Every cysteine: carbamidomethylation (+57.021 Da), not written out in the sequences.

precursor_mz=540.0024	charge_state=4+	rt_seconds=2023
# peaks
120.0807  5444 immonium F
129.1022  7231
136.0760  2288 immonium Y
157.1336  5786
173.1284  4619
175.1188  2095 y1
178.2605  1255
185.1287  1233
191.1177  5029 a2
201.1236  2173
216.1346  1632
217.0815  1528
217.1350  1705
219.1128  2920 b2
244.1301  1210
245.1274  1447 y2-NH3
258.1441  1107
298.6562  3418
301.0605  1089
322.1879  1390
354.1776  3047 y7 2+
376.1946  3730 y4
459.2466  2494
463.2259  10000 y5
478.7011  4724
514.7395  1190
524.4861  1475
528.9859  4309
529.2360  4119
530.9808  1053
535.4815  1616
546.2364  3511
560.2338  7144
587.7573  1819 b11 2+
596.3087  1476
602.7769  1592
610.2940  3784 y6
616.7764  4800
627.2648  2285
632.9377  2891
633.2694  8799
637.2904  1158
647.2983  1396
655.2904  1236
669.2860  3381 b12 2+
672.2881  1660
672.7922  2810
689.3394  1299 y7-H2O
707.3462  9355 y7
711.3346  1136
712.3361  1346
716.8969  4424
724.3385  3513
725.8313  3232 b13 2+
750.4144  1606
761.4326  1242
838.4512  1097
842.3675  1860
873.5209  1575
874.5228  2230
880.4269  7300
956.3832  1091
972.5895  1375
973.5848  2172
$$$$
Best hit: FAPDSSHHSHAYLPFSGGSR
Reliability: 90%
Modifications: none | Calculated monoisotopic mass: 2155.9824 Da | Mass error: -0.9 ppm | From protein: Cytochrome P450 4A14 (Cyp4a14, O35728) | Observed mass: 2155.980 Da | Order not fixed by the main ion series: F1-A2, P3-A11, G17-S19

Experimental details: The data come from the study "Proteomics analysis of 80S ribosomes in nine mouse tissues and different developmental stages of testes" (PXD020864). Species: Mus musculus. Experimental condition: material: liver; time: adult; extract: 80S ribosome (monosome) proteins. Protease for the digest: trypsin. Recorded with HCD fragmentation (instrument: Orbitrap Fusion Lumos).